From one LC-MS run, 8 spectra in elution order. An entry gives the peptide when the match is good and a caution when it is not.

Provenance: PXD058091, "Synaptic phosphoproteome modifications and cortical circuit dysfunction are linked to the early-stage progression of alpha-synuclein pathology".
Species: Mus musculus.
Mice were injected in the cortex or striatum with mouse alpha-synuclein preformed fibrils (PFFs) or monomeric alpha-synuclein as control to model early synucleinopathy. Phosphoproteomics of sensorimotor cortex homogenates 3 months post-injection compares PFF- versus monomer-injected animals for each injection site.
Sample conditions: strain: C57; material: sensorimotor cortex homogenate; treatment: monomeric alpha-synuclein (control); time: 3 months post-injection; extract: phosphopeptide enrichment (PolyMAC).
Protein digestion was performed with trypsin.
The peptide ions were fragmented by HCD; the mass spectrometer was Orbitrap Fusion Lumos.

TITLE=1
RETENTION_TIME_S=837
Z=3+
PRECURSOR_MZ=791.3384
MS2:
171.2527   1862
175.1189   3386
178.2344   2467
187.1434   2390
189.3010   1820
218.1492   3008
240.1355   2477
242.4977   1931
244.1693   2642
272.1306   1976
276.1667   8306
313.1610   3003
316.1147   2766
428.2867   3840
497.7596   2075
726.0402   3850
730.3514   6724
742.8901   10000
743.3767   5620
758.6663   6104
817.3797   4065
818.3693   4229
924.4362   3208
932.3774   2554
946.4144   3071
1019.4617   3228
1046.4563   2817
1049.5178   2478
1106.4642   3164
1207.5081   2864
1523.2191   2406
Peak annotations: 175.1189 y1 +R, 276.1667 y2 +T, 730.3514 y6, 817.3797 y7 +S, 946.4144 y8 +E, 1106.4642 y9 +C[Carbamidomethyl], 1207.5081 y10 +T, 313.1610 b3-H3PO4, 758.6663 precursor-H3PO4+++
Best candidate: RSS[Phospho]PINSQSQTC[Carbamidomethyl]ESPNQDTR
Reliability: low
Next best: RS[Phospho]SPINSQSQTC[Carbamidomethyl]ESPNQDTR - very low; RSSPINS[Phospho]QSQTC[Carbamidomethyl]ESPNQDTR - very low; RSSPINSQS[Phospho]QTC[Carbamidomethyl]ESPNQDTR - very low
From protein: Protein unc-80 homolog (Unc80, Q8BLN6)
Protein positions: 244-263
Observed mass: 2370.993 Da

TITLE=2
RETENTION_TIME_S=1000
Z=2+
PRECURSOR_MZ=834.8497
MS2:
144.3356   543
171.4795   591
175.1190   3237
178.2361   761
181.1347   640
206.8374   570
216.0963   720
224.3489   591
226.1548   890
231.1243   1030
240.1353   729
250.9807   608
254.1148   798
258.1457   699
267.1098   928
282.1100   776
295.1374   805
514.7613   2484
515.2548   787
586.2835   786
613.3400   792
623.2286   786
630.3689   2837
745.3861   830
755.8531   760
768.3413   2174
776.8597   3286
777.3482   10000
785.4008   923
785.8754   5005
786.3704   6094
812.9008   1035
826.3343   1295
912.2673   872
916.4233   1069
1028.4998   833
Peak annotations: 175.1190 y1 +R, 630.3689 y5, 745.3861 y6 +D, 1028.4998 y9 +PAD, 514.7613 y9++, 216.0963 b2 +QS, 613.3400 y5-NH3, 826.3343 precursor-NH3++
Best candidate: QSEES[Phospho]PADDGELRR
Reliability: high
Next best: QS[Phospho]EESPADDGELRR - very low
Modified residues: phosphorylation on S5
From protein: Transcriptional regulator ATRX (Atrx, Q61687)
Protein positions: 1286-1299
Observed mass: 1667.685 Da
Residues the ladder does not order: Q1-S2, E3-S5, P6-D8, G10-R13

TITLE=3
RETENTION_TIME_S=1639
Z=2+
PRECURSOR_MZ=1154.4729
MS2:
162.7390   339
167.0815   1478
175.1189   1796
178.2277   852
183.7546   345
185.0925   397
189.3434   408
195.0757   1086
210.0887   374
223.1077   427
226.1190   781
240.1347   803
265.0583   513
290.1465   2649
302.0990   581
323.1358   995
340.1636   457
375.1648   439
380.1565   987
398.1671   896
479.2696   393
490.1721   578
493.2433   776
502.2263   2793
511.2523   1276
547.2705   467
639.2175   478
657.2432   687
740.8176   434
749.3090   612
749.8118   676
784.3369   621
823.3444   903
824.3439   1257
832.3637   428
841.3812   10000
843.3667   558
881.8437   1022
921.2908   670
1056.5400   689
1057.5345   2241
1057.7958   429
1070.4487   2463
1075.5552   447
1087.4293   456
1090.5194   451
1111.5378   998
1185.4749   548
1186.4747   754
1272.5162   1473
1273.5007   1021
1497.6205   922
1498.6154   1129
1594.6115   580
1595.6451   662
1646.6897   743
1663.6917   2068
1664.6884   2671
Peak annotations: 175.1189 y1 +R, 290.1465 y2 +D, 502.2263 y4 +PD, 841.3812 y7 +PNQ, 1070.4487 y10 +GGD, 1185.4749 y11 +D, 1272.5162 y12 +S, 1497.6205 y14 +PQ, 749.3090 y14++, 547.2705 b6, 1663.6917 y16-H3PO4, 226.1190 PQ internal, 265.0583 PS[Phospho] internal, 340.1636 PNQ internal, 490.1721 PS[Phospho]PQ internal, 749.8118 y14++ 13C, 1186.4747 y11 13C, 1498.6154 y14 13C, 1664.6884 y16-H3PO4 13C
Best candidate: GSTTSIPS[Phospho]PQSDGGDPNQPDDR
Reliability: high
Modified residues: phosphorylation on S8
From protein: Nucleotidyltransferase MB21D2 (Mb21d2, Q8C525)
Protein positions: 369-390
Observed mass: 2306.931 Da
Residues the ladder does not order: G1-I6, P7-S8, P9-Q10, G13-D15, P16-Q18, P19-D20

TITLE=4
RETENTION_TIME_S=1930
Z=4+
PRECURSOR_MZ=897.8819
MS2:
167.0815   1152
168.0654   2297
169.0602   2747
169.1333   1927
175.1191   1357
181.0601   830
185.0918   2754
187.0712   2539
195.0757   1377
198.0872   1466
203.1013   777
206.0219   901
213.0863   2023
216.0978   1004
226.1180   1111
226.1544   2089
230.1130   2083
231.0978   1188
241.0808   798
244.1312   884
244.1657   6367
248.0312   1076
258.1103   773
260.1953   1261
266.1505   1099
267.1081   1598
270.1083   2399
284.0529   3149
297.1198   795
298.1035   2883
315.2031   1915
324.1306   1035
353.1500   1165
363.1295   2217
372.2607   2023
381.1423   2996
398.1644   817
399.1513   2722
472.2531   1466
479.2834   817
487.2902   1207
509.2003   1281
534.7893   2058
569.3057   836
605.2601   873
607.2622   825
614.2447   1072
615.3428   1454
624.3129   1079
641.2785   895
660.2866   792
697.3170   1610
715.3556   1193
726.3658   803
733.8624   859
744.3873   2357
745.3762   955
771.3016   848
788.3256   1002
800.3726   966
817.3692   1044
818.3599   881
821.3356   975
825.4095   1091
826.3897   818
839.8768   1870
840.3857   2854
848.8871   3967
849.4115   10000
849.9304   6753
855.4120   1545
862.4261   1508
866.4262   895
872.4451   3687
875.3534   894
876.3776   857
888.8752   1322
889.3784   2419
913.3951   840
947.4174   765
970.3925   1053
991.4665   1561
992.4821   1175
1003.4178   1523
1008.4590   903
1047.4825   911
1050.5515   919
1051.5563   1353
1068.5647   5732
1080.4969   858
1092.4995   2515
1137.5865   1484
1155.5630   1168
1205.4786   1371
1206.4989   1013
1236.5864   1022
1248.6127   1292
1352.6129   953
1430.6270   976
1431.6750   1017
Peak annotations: 244.1657 y2 +PK, 372.2607 y3 +K, 487.2902 y4 +D, 615.3428 y5 +Q, 744.3873 y6 +E, 872.4451 y7 +Q, 1068.5647 y9 +PV, 534.7893 y9++, 187.0712 b2 +EG, 875.3534 b16++, 226.1544 y2-H2O, 726.3658 y6-H2O, 855.4120 y7-NH3, 1050.5515 y9-H2O, 1051.5563 y9-NH3, 1137.5865 y10-H3PO4, 569.3057 y10-H3PO4++, 733.8624 y13-H3PO4++, 169.0602 b2-H2O, 298.1035 b3-H2O, 399.1513 b4-H2O, 614.2447 b6-H2O, 697.3170 PVQEQD internal
Best candidate: EGETQSGTFEHESQSDFQNSQS[Phospho]PVQEQDKPK
Reliability: high
Modified residues: phosphorylation on S22
From protein: RNA binding motif protein 6 (Rbm6, S4R1W5)
Protein positions: 341-371
Observed mass: 3587.498 Da
Residues the ladder does not order: E1-G2, E3-D16, F17-S22, P23-V24, P30-K31

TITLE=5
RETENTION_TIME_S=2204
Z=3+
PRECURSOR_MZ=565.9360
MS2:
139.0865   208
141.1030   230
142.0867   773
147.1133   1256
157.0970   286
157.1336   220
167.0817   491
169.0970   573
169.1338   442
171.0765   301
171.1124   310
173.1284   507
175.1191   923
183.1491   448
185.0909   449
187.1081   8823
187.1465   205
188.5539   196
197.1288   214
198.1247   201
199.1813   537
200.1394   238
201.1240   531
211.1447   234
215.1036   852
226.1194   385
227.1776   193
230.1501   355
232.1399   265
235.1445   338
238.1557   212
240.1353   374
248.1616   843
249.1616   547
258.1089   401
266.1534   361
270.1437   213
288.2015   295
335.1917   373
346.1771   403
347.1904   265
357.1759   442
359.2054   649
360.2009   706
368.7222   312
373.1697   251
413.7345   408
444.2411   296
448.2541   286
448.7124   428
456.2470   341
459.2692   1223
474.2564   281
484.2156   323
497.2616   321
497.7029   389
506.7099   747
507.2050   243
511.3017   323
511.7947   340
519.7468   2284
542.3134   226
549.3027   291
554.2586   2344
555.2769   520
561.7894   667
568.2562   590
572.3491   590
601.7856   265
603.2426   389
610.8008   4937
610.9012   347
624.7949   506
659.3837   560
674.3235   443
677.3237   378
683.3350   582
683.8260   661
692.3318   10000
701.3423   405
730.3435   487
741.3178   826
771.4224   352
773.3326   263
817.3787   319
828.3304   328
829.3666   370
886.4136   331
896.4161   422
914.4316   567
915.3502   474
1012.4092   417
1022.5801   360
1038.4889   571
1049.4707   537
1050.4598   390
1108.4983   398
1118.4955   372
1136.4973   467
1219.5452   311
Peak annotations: 175.1191 y1 +R, 359.2054 y3 +PS, 828.3304 y8, 915.3502 y9 +S, 1012.4092 y10 +P, 506.7099 y10++, 201.1240 b2 +VT, 474.2564 b5 +SSV, 730.3435 y8-H3PO4, 817.3787 y9-H3PO4, 914.4316 y10-H3PO4, 497.7029 y10-H2O++, 270.1437 b3-H2O, 357.1759 b4-H2O, 456.2470 b5-H2O, 173.1284 a2
Best candidate: VTSSVPLPSGGTSS[Phospho]PSR
Reliability: low
Next best: VTSSVPLPSGGTS[Phospho]SPSR - very low; VTSSVPLPSGGT[Phospho]SSPSR - very low
From protein: Sorting nexin-17 (Snx17, Q8BVL3)
Protein positions: 323-339
Observed mass: 1694.786 Da

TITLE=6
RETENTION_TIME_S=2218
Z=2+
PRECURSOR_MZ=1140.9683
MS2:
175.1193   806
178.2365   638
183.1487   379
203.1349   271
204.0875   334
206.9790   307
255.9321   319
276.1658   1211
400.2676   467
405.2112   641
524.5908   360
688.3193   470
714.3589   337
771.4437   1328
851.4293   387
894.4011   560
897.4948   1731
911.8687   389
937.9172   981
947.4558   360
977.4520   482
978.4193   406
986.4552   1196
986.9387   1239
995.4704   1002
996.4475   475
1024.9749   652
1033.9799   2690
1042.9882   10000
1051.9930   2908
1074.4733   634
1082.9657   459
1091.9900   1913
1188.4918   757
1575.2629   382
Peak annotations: 175.1193 y1 +R, 276.1658 y2 +T, 405.2112 y3 +E, 771.4437 y6 +PLR, 995.4704 y8 +GS[Phospho], 688.3193 b7, 897.4948 y8-H3PO4, 977.4520 y8-H2O, 1188.4918 b12-H3PO4, 183.1487 a2, 1091.9900 precursor-H3PO4++
Best candidate: LPSSSSEMGS[Phospho]QDGS[Phospho]PLRETR
Reliability: low
Next best: LPS[Phospho]SSSEMGSQDGS[Phospho]PLRETR - very low; LPSS[Phospho]SSEMGSQDGS[Phospho]PLRETR - very low; LPSSS[Phospho]SEMGSQDGS[Phospho]PLRETR - very low
Observed mass: 2279.922 Da

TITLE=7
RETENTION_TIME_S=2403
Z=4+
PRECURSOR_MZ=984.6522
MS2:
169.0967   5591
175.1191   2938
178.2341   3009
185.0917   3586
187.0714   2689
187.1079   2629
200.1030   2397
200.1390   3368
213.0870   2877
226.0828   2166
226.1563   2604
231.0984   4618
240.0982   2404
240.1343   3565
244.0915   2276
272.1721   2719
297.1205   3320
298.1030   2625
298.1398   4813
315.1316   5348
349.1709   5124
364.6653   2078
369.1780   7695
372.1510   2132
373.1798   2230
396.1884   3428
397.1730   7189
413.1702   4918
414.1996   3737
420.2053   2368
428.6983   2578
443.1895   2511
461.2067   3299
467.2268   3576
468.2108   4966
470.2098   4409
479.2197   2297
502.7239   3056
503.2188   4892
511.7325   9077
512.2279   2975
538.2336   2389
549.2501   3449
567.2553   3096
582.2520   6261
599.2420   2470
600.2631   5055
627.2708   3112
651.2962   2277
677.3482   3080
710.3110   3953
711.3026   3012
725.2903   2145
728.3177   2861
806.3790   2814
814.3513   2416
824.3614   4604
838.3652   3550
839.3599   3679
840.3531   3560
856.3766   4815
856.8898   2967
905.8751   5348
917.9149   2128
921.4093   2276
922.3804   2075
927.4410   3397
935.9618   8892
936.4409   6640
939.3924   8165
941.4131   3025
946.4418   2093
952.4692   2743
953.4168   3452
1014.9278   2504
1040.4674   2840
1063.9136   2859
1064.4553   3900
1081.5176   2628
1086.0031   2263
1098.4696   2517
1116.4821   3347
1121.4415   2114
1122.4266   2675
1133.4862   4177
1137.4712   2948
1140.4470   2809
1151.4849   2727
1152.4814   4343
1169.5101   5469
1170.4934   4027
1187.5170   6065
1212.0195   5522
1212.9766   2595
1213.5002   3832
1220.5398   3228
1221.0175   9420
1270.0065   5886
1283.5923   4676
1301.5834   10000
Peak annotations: 349.1709 y3 +KSD, 420.2053 y4 +A, 549.2501 y5 +E, 677.3482 y6 +K, 806.3790 y7 +E, 468.2108 y8++ +E, 1064.4553 y9 +E, 200.1030 b2 +QA, 315.1316 b3 +D, 414.1996 b4 +V, 600.2631 b6 +AD, 728.3177 b7 +Q, 856.3766 b8 +Q, 1187.5170 b11 +TTE, 1133.4862 y10-H3PO4, 567.2553 y10-H3PO4++, 1301.5834 y12-H3PO4, 651.2962 y12-H3PO4++, 1063.9136 y19-H3PO4++, 297.1205 b3-H2O, 298.1030 b3-NH3, 396.1884 b4-H2O, 397.1730 b4-NH3, 467.2268 b5-H2O, 582.2520 b6-H2O, 710.3110 b7-H2O, 711.3026 b7-NH3, 838.3652 b8-H2O, 839.3599 b8-NH3, 1040.4674 b10-H2O, 1169.5101 b11-H2O, 1170.4934 b11-NH3, 1283.5923 b12-NH3, 298.1398 PAE internal, 372.1510 DQQ internal, 443.1895 ADQQ internal
Best candidate: QADVADQQTTELPAENGETENQS[Phospho]PAS[Phospho]EEEKEAKSD
Reliability: high
Next best: QADVADQQTTELPAENGET[Phospho]ENQSPAS[Phospho]EEEKEAKSD - very low
Modified residues: phosphorylation on S23 and phosphorylation on S26
From protein: Non-histone chromosomal protein HMG-14 (Hmgn1, P18608)
Protein positions: 62-96
Observed mass: 3934.580 Da
Residues the ladder does not order: Q1-A2, A5-D6, T9-E11, L12-S26, K33-D35

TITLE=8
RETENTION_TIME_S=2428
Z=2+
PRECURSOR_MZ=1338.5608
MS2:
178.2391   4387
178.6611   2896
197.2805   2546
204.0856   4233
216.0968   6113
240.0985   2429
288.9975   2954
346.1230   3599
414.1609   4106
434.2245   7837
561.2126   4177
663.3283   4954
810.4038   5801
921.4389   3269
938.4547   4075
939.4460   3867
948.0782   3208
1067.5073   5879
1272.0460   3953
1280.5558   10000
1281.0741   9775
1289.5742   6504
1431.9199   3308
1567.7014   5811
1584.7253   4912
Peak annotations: 434.2245 y4, 663.3283 y6 +TQ, 810.4038 y7 +F, 938.4547 y8 +Q, 1067.5073 y9 +E, 216.0968 b2 +SQ, 561.2126 b5 +SEE, 414.1609 b4-H2O, 346.1230 SEE internal
Best candidate: SQSEEQSEASS[Phospho]EHLEQFTQSAEK
Reliability: very low
Next best: SQSEEQS[Phospho]EASSEHLEQFTQSAEK - very low; SQSEEQSEAS[Phospho]SEHLEQFTQSAEK - very low
From protein: Soluble lamin-associated protein of 75 kDa (Fam169a, Q5XG69)
Protein positions: 604-626
Observed mass: 2675.107 Da